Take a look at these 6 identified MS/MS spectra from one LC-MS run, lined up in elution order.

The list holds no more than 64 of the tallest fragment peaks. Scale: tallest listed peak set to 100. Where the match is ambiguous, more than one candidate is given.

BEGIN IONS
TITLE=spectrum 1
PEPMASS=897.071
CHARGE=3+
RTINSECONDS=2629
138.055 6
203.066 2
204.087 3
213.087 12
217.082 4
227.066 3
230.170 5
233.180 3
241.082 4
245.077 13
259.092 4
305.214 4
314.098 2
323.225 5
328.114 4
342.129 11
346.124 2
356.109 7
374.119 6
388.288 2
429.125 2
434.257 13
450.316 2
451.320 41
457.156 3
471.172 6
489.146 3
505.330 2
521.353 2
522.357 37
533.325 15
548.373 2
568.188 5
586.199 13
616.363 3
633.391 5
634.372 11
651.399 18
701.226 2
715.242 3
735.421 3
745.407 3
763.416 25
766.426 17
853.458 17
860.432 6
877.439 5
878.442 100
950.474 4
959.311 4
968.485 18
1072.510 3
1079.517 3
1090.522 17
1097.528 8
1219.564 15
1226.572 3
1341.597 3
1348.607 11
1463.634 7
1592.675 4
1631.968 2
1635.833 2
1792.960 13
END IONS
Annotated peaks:
203.066,internal DS
213.087,internal DP
217.082,internal ED-CO
227.066,internal ED-H2O
241.082,internal EE-H2O
245.077,internal ED
259.092,internal EE
305.214,intact tag
328.114,internal DPD
342.129,internal EDP
346.124,internal TED
356.109,internal DEE-H2O
374.119,internal DEE
434.257,b1
451.320,y1
457.156,internal EDPD
471.172,internal PDEE
489.146,internal DEED
505.330,a2
522.357,y2
533.325,b2
586.199,internal PDEED
616.363,b3-H2O
633.391,y3-H2O
634.372,b3
651.399,y3
715.242,internal PDEEDE
735.421,a4
745.407,b4-H2O
763.416,b4
766.426,y4
853.458,y5
860.432,b5-H2O
878.442,b5
950.474,y6-H2O
968.485,y6
1072.510,b7-H2O
1079.517,y7-H2O
1090.522,b7
1097.528,y7
1219.564,b8
1226.572,y8
1341.597,y9
1348.607,b9
1463.634,b10
1592.675,b11
Sequences that fit:
1) (+304.21)-EVTEDPDEEDEEDSDEAK(+304.21) (99%)
Calculated mass: 2688.1907 Da
Intensity explained: 88%
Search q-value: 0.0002
Taxon: Rattus norvegicus
Order not fixed by the main ion series: P6-D7

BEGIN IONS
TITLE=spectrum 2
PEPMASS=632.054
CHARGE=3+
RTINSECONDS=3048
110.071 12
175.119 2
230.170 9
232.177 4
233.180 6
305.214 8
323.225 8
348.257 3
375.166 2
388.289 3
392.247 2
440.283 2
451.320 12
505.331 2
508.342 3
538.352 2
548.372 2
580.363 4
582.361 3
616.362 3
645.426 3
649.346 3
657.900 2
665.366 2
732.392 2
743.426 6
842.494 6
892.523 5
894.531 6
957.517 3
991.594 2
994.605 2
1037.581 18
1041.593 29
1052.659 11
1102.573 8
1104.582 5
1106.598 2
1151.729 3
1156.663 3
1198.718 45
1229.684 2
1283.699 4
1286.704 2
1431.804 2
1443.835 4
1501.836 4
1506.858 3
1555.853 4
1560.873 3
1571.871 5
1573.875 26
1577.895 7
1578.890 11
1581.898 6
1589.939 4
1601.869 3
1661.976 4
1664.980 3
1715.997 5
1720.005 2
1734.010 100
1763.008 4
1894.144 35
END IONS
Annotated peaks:
305.214,intact tag
392.247,b1
451.320,y1
505.331,b2
580.363,y2
657.900,b6++
743.426,y3
842.494,y4
957.517,y5
1052.659,b4
1151.729,b5
1443.835,b7
1894.144,precursor
Sequences that fit:
1) (+304.21)-SLK(+304.21)DVYEK(+304.21) (90%)
Calculated mass: 1893.1393 Da
Intensity explained: 20%
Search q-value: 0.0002
Taxon: Rattus norvegicus
Order not fixed by the main ion series: none

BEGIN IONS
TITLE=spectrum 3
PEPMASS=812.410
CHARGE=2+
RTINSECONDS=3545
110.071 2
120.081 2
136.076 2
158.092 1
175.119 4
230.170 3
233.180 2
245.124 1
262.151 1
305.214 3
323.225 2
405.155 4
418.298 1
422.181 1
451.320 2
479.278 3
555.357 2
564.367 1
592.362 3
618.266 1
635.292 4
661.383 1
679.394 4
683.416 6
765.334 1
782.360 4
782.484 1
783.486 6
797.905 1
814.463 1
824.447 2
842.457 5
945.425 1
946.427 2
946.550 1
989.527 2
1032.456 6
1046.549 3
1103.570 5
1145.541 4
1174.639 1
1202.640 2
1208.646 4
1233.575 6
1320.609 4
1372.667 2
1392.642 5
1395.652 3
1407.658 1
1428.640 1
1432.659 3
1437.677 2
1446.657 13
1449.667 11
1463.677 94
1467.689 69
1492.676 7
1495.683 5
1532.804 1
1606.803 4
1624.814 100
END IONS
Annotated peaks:
120.081,imm F
136.076,imm Y
158.092,y1-NH3
175.119,y1
245.124,y2-NH3
262.151,y2
305.214,intact tag
405.155,y3-NH3
422.181,y3
479.278,b2
564.367,a3
592.362,b3
618.266,y6-NH3
635.292,y6
661.383,b4-H2O
679.394,b4
765.334,y7-NH3
782.360,y7
814.463,a5
824.447,b5-H2O
842.457,b5
945.425,y8
989.527,b6
1032.456,y9
1046.549,b7
1103.570,b8
1145.541,y10
1174.639,a9
1202.640,b9
Sequences that fit:
1) (+304.21)-SSLSYFGGVC(+57.02)SR (99%)
Calculated mass: 1622.8047 Da
Intensity explained: 17%
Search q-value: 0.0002
Order not fixed by the main ion series: S1-S2

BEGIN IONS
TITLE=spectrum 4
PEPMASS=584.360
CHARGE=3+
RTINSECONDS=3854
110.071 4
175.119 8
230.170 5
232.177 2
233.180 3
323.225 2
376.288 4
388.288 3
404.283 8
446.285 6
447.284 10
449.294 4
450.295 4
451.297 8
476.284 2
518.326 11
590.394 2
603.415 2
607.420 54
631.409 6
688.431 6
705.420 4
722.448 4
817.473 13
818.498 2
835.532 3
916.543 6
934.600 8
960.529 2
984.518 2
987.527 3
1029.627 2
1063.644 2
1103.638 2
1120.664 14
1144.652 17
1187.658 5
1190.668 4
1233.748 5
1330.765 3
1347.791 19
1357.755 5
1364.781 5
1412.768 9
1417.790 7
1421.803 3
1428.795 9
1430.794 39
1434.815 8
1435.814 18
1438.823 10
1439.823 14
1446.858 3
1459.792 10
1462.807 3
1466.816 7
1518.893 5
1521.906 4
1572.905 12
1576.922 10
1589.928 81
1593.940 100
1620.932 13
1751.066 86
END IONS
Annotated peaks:
175.119,y1
376.288,a1
404.283,b1
518.326,b2
590.394,y2-NH3
603.415,a3
607.420,y2
631.409,b3
688.431,b4
705.420,y3-NH3
722.448,y3
817.473,b5
818.498,y4-NH3
835.532,y4
916.543,b6
934.600,y5
1029.627,b7
1063.644,y6
1103.638,y7-NH3
1120.664,y7
1144.652,b8
1233.748,y8
1330.765,y9-NH3
1347.791,y9
1751.066,precursor
Sequences that fit:
1) (+304.21)-VNIGEVLDK(+304.21)R (99%)
Calculated mass: 1750.0598 Da
Intensity explained: 40%
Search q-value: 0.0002
Order not fixed by the main ion series: none

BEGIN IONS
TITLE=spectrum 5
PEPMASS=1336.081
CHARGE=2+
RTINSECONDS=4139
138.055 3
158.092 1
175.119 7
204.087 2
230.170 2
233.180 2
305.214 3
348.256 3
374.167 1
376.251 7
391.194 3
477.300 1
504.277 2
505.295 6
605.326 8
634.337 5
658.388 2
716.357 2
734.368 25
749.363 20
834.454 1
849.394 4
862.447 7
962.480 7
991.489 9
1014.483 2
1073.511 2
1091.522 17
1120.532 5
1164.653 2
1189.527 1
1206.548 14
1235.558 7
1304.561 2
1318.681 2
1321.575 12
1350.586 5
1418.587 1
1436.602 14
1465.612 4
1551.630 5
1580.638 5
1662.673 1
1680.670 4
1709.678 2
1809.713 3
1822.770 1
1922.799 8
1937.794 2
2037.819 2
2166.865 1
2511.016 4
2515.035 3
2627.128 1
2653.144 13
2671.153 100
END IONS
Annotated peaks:
158.092,y1-NH3
175.119,y1
305.214,intact tag
348.256,a1
374.167,y3-NH3
376.251,b1
391.194,y3
477.300,a2
504.277,y4
505.295,b2
605.326,y5
634.337,b3
716.357,y6-H2O
734.368,y6
749.363,b4
834.454,a5
849.394,y7
862.447,b5
962.480,y8
991.489,b6
1073.511,y9-H2O
1091.522,y9
1120.532,b7
1189.527,y10-NH3
1206.548,y10
1235.558,b8
1321.575,y11
1350.586,b9
1418.587,y12-H2O
1436.602,y12
1465.612,b10
1551.630,y13
1580.638,b11
1662.673,y14-H2O
1680.670,y14
1709.678,b12
1809.713,y15
1822.770,b13
1922.799,y16
1937.794,b14
2037.819,y17
2166.865,y18
2671.153,precursor
Sequences that fit:
1) (+304.21)-AEEDLEEDDDDELDETLSER (99%)
Calculated mass: 2670.1476 Da
Intensity explained: 89%
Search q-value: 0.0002
Taxon: Rattus norvegicus
Order not fixed by the main ion series: S18-E19

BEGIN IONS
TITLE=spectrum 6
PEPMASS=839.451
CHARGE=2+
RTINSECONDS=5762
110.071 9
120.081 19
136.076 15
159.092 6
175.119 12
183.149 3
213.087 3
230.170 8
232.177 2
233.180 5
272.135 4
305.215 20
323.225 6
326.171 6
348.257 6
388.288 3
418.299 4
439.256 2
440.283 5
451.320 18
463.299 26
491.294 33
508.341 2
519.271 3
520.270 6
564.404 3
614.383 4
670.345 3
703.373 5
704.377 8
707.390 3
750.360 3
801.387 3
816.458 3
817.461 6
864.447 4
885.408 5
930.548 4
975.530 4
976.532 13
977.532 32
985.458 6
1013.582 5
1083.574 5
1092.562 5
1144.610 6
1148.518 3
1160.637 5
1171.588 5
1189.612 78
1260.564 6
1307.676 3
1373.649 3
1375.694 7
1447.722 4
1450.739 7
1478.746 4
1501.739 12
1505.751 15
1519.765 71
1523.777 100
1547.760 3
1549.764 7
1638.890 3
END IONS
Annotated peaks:
159.092,imm W
175.119,y1
272.135,y2-NH3
305.215,intact tag
463.299,a1
491.294,b1
519.271,y4
703.373,b3
816.458,b4
975.530,y8
Sequences that fit:
1) (+304.21)-WPDLLTEMVNR (90%)
Calculated mass: 1676.8881 Da
Intensity explained: 17%
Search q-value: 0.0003
Taxon: Rattus norvegicus
Order not fixed by the main ion series: P2-D3, L5-E7, M8-N10

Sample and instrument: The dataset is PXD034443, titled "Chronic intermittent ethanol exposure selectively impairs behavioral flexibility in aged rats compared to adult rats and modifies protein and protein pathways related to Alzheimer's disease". Organism(s): Rattus norvegicus. Recorded for this sample: material: hippocampus; time: aged (70 weeks old at start); tmt mix: ethanol gavage and water gavage rats; fraction: 11. Protease for the digest: trypsin. For these measurements the instrument was Q Exactive HF.